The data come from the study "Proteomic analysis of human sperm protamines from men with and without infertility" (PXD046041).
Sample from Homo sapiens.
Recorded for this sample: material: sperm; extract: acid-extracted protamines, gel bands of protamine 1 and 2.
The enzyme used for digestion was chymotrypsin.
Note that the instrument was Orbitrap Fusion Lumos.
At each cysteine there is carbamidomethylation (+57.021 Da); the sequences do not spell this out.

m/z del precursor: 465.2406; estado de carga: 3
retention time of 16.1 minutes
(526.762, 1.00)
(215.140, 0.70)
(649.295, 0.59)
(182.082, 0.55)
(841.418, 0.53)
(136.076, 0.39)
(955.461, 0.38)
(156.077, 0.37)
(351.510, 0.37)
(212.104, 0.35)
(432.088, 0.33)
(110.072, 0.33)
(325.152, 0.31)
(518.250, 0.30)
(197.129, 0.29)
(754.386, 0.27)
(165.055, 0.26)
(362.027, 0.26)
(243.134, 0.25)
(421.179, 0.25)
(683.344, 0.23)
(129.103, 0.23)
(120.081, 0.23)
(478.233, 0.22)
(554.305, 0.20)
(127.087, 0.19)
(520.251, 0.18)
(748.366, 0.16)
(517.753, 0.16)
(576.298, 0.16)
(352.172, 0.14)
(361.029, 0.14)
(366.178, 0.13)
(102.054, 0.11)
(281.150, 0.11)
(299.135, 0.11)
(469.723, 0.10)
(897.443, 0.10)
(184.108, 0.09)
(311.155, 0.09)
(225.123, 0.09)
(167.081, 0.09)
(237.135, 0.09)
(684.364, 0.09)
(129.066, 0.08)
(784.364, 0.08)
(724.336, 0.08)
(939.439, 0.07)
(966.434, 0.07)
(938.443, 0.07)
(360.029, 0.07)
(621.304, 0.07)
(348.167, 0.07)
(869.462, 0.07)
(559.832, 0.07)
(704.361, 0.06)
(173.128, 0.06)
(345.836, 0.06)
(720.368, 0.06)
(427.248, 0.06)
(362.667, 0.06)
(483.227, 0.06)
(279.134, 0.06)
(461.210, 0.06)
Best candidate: EIVPNSAEERLH (prob. 99%)
Mods: none
Elemental formula: C59H96N18O21
Intensity explained: 53%
Bonds covered: 8 of 11
Protein: Alpha-S1-casein (CSN1S1, P02662)
Protein positions: 125-136
Taxon: Bos taurus
Order taken from the database: E1-I2, E9-L11
Peak annotations: a1 = 102.054 | imm(H) = 110.072 | y1 = 156.077 | int(PN-CO) = 184.108 | int(VP) = 197.129 | int(PN) = 212.104 | a2 = 215.140 | b2-H2O = 225.123 | b2 = 243.134 | int(PNS) = 299.135 | y9+++ = 351.510 | y8-NH3++ = 469.723 | y8++ = 478.233 | y9-H2O++ = 517.753 | y9-NH3++ = 518.250 | y9++ = 526.762 | y4 = 554.305 | y10++ = 576.298 | y5 = 683.344 | y6 = 754.386 | y7 = 841.418 | y8-NH3 = 938.443 | y8-NH3 M+1 = 939.439 | y8 = 955.461